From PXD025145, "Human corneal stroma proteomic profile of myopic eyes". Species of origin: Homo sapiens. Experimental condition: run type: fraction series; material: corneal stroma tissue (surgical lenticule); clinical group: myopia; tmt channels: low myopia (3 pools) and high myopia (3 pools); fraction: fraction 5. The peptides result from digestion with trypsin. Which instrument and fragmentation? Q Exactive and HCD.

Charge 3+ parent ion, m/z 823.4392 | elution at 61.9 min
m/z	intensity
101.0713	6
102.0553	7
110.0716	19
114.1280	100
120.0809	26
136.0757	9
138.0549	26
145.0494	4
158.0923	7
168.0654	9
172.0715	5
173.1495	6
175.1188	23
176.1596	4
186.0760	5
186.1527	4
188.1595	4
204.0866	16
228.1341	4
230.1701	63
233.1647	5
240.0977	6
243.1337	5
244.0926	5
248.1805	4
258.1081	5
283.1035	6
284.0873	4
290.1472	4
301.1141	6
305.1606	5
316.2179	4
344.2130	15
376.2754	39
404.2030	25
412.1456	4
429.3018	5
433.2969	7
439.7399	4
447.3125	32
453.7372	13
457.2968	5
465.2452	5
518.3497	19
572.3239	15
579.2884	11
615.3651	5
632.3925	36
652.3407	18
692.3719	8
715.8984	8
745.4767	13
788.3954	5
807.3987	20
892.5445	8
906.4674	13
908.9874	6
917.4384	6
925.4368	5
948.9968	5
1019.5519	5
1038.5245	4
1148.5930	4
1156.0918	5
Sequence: [TMT6plex]-NIDSEEVGK[TMT6plex]IASN[Deamidated]SATAFR
Estimated probability: 0.98
Molecular formula: C100[13C]8H176N26[15N]2O37
Monoisotopic mass: 2467.2960 Da
Precursor mass error: -0.1 ppm
Intensity explained: 30%
Bonds covered: 9 of 18
Order taken from the database: S4-E5, V7-K9, A11-N13, S14-F18
Interpreted peaks:
101.0713	6	?
102.0553	7	immonium E
110.0716	19	?
114.1280	100	?
120.0809	26	immonium F
136.0757	9	?
138.0549	26	?
145.0494	4	?
158.0923	7	y1-NH3
168.0654	9	?
172.0715	5	?
173.1495	6	?
175.1188	23	y1
176.1596	4	?
186.0760	5	?
186.1527	4	?
188.1595	4	?
204.0866	16	?
228.1341	4	?
230.1701	63	whole tag
233.1647	5	?
240.0977	6	?
243.1337	5	?
244.0926	5	?
248.1805	4	?
258.1081	5	?
283.1035	6	?
284.0873	4	?
290.1472	4	?
301.1141	6	?
305.1606	5	y2-NH3
316.2179	4	a1
344.2130	15	b1
376.2754	39	?
404.2030	25	?
412.1456	4	?
429.3018	5	a2
433.2969	7	?
439.7399	4	?
447.3125	32	?
453.7372	13	?
457.2968	5	b2
465.2452	5	?
518.3497	19	?
572.3239	15	b3
579.2884	11	?
615.3651	5	?
632.3925	36	?
652.3407	18	y6
692.3719	8	?
715.8984	8	b9²⁺
745.4767	13	?
788.3954	5	b5
807.3987	20	?
892.5445	8	?
906.4674	13	?
908.9874	6	b13²⁺
917.4384	6	b6
925.4368	5	y9
948.9968	5	y16²⁺
1019.5519	5	?
1038.5245	4	y10
1148.5930	4	?
1156.0918	5	?